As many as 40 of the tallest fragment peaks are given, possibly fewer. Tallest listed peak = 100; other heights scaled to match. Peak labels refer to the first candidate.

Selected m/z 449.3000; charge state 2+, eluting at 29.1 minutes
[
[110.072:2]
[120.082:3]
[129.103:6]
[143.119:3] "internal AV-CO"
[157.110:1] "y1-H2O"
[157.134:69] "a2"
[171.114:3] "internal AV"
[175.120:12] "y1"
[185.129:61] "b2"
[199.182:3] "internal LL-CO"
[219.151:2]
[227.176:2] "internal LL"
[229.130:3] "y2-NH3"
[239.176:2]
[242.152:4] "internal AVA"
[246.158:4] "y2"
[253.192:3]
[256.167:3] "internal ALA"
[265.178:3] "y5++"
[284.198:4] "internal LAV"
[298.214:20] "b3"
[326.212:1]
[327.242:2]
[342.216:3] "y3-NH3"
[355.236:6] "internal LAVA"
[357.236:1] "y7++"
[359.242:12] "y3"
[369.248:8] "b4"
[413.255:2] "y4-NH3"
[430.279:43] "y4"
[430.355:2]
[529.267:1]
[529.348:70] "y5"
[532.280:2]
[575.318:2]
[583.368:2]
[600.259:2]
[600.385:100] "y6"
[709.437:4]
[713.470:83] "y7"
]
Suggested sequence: ALLAVALAR - confident
Modified residues: none
Chemical formula: C41H76N12O10
Monoisotopic mass: 896.5807 Da
Mass error: +5.2 ppm
Matched intensity: 94%
Bonds covered: 7 of 8
Residues the ladder does not order: A1-L2

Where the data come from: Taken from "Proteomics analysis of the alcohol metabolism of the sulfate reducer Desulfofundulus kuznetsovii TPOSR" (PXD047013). Sample species: Desulfofundulus sp. TPOSR. The protease here was trypsin. Acquired on Orbitrap Exploris 480 with HCD.